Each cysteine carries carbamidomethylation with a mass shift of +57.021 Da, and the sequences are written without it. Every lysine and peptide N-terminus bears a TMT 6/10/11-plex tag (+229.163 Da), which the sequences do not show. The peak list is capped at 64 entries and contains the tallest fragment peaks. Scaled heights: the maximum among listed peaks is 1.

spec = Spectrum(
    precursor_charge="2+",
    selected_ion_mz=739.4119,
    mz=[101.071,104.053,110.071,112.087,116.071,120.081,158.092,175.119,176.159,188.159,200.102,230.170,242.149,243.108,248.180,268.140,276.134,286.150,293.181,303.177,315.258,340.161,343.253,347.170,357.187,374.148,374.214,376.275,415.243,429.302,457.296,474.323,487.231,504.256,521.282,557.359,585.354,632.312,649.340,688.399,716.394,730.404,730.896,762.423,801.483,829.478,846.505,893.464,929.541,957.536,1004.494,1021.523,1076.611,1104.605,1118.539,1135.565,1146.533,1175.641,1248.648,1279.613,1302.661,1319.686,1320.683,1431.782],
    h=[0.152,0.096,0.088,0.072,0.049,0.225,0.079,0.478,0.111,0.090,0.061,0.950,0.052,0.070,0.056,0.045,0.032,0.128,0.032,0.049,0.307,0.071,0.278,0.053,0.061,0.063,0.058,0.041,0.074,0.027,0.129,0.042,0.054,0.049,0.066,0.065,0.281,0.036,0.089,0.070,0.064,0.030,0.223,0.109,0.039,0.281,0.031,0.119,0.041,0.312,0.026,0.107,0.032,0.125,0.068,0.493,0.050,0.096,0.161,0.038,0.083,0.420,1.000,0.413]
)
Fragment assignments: 175.119 y1 +R | 303.177 y2 +Q | 374.214 y3 +A | 521.282 y4 +F | 649.340 y5 +Q | 762.423 y6 +I | 893.464 y7 +M | 1021.523 y8 +Q | 1135.565 y9 +N | 343.253 b1 +I | 457.296 b2 +N | 585.354 b3 +Q | 716.394 b4 +M | 829.478 b5 +I | 957.536 b6 +Q | 1104.605 b7 +F | 1175.641 b8 +A | 158.092 y1-NH3 | 286.150 y2-NH3 | 357.187 y3-NH3 | 504.256 y4-NH3 | 632.312 y5-NH3 | 1004.494 y8-NH3 | 1118.539 y9-NH3 | 315.258 a1 | 429.302 a2 | 557.359 a3 | 688.399 a4 | 801.483 a5 | 929.541 a6 | 1076.611 a7 | 730.404 p-H2O++ | 730.896 p-NH3++ | 200.102 int AQ | 242.149 int IQ | 243.108 int NQ | 276.134 int QF | 347.170 int QFA | 374.148 int NQM | 487.231 int NQMI | 101.071 Q immonium | 104.053 M immonium | 112.087 R-NH3 immonium | 120.081 F immonium | 230.170 intact tag
Interpretation: INQMIQFAQR, near certain, 99%
Modified residues: only the fixed ones
Molecular formula: C62[13C]4H109N18[15N]O17S
Mass error: +1.2 ppm
Protein: Spectrin beta chain (NEMVEDRAFT_v1g165235, A7S1C0)
Location: 1205-1214
Order not fixed by the main ion series: none

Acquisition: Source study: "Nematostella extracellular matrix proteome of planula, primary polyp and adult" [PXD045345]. Sample source (organism): Nematostella vectensis. Sample details: material: decellularized mesoglea (extracellular matrix). The peptides come from proteins digested with trypsin. Data acquired on Q Exactive.